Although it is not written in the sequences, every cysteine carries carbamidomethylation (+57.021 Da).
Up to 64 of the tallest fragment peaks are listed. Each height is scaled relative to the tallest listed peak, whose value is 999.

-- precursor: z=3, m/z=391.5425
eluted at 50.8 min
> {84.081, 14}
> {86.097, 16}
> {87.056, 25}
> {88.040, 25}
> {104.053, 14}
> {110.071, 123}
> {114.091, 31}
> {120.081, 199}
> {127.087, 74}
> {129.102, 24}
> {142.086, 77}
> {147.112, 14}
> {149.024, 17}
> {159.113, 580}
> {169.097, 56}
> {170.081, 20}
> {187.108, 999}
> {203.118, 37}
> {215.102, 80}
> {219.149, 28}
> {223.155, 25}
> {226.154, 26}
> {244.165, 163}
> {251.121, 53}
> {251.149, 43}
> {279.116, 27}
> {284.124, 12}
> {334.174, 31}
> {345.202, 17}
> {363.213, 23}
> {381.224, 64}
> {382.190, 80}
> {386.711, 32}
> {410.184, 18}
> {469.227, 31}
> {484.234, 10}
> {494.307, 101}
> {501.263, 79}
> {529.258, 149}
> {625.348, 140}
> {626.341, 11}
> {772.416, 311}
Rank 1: DVSVFMLHPK, probability 0.99
Formula: C54H85N13O14S
Calculated monoisotopic mass: 1171.6060 Da
Mass error: -0.3 ppm
Explained intensity: 71%
Cleavages seen: 7 of 9
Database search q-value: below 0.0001
Fragment assignments: 84.08 imm. K-NH3, 86.10 imm. L/I, 88.04 a1, 104.05 imm. M, 110.07 imm. H, 120.08 imm. F, 129.10 y1-H2O, 147.11 y1, 187.11 a2, 215.10 b2, 223.16 internal LH-CO, 226.15 y2-H2O, 244.17 y2, 251.12 internal FM-CO, 251.15 internal LH, 279.12 internal FM, 284.12 b3-H2O, 334.17 internal SVF, 363.21 y3-H2O, 381.22 y3, 382.19 internal MLH, 386.71 y6++, 494.31 y4, 529.26 internal FMLH, 625.35 y5, 772.42 y6

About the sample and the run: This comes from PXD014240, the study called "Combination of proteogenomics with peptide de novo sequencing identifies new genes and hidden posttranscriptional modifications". The biological material was derived from Sordaria macrospora. Recorded for this sample: strain: R19027 (wild type); genotype: wild type; genome: PRJNA391581; material: mycelium; time: 7 days; medium: BMM liquid medium; method: trypsin digestion, pH 8. Protease used: trypsin.